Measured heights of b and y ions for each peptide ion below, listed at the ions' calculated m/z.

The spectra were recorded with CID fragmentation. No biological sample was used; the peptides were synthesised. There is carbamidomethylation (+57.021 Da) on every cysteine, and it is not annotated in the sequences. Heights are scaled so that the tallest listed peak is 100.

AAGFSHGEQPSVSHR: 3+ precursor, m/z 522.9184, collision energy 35
175.119   2 y1
200.103   2 b3
312.178   2 y2
341.685   38 y6++
347.171   2 b4
379.167   1 b8++
399.210   16 y3
405.714   2 y7++
434.203   10 b5
443.196   14 b9++
470.236   10 y8++
491.723   4 b10++
498.278   19 y4
535.239   4 b11++
567.276   10 y10++
571.262   3 b6
584.773   2 b12++
585.310   10 y5
610.792   18 y11++
628.284   1 b7
682.363   37 y6
684.326   8 y12++
696.818   2 b14++
712.837   100 y13++
748.355   7 y14++
757.326   7 b8
885.385   20 b9

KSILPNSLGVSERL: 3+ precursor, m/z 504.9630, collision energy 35
252.642   4 y4++
288.203   14 y2
302.177   12 y5++
329.218   3 b3
330.687   15 y6++
370.719   12 b7++
387.229   7 y7++
417.246   24 y3
427.261   32 b8++
430.745   2 y8++
442.302   46 b4
455.771   20 b9++
536.293   10 y10++
548.822   22 b11++
592.835   4 y11++
603.346   17 y5
613.343   3 b12++
649.377   1 y12++
653.398   3 b6
660.367   100 y6
691.394   28 b13++
692.893   7 y13++
740.430   22 b7
773.452   1 y7
853.514   15 b8
910.536   13 b9
1009.604   1 b10

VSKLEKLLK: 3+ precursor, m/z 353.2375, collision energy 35
130.602   2 y2++
147.113   4 y1
187.108   4 b2
251.192   2 y4++
260.197   2 y2
279.168   2 b5++
315.203   2 b3
343.216   4 b6++
372.255   3 y6++
373.281   4 y3
399.758   2 b7++
428.287   5 b4
436.302   12 y7++
456.300   4 b8++
479.818   100 y8++
501.376   4 y4
557.329   2 b5
630.419   1 y5
743.503   4 y6

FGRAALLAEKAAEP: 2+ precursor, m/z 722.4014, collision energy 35
400.742   1 b8++
503.272   3 b5
515.282   2 y5
529.311   8 b10++
564.830   9 b11++
600.348   20 b12++
616.357   8 b6
620.356   2 y12++
644.325   2 y6
648.867   1 y13++
664.870   100 b13++
729.441   18 b7
800.478   12 b8
929.520   20 b9
1057.615   4 b10
1199.690   2 b12

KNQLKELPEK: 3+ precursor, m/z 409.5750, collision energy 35
373.208   33 y3
484.288   33 b4
540.806   100 b9++
549.811   100 y9++

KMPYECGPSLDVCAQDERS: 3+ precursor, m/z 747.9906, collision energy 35
253.614   1 y4++
260.143   4 b2
262.151   5 y2
317.643   1 y5++
325.154   3 b5++
353.162   1 y6++
357.195   4 b3
391.194   23 y3
405.170   1 b6++
433.680   25 b7++
482.207   6 b8++
506.221   35 y4
520.259   10 b4
525.723   2 b9++
540.225   7 y9++
582.265   20 b10++
596.767   6 y10++
634.279   48 y5
639.778   29 b11++
640.283   16 y11++
649.301   20 b5
688.809   19 y12++
689.312   77 b12++
705.316   66 y6
717.320   25 y13++
769.328   27 b13++
797.335   12 y14++
804.846   28 b14++
809.332   14 b6
861.857   7 y15++
865.347   100 y7
866.354   43 b7
868.876   46 b15++
926.389   28 b16++
943.388   4 y16++
963.406   4 b8
964.415   17 y8
990.910   20 b17++
991.915   43 y17++
1050.438   6 b9
1057.435   16 y18++
1068.961   9 b18++
1079.442   19 y9
1163.522   10 b10
1192.526   4 y10
1278.549   12 b11
1279.558   10 y11
1377.618   13 b12
1537.648   2 b13

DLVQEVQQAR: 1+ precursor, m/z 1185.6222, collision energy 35
502.273   1 y4
585.288   4 b5
601.342   14 y5
684.356   4 b6
730.384   2 y6
812.415   1 b7
858.443   2 y7
940.473   2 b8
957.511   3 y8
1011.511   2 b9
1070.595   100 y9

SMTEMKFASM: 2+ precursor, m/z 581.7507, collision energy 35
219.080   28 b2
237.090   44 y2
308.127   4 y3
320.127   17 b3
449.170   16 b4
455.196   20 y4
463.709   46 b8++
472.714   62 y8++
507.225   9 b9++
538.235   5 y9++
708.305   14 b6
714.331   61 y6
843.374   37 y7
855.374   13 b7
926.411   85 b8
944.422   100 y8
1013.443   48 b9

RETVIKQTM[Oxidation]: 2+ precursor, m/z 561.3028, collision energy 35
166.053   9 y1
267.101   28 y2
286.151   6 b2
387.199   6 b3
395.159   9 y3
428.256   22 b7++
478.780   38 b8++
486.267   31 b4
523.254   34 y4
599.351   91 b5
636.339   9 y5
727.446   100 b6
836.455   9 y7
855.505   50 b7
956.552   16 b8

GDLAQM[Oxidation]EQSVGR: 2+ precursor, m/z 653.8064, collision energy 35
232.140   58 y2
286.140   18 b3
331.209   26 y3
357.177   23 b4
418.241   85 y4
475.722   35 y8++
485.235   19 b5
511.240   61 y9++
546.299   42 y5
567.782   73 y10++
625.296   19 y11++
632.271   26 b6
675.342   52 y6
761.313   21 b7
822.377   100 y7
889.372   52 b8
950.436   89 y8
976.404   19 b9
1021.473   29 y9
1075.472   66 b10
1132.494   13 b11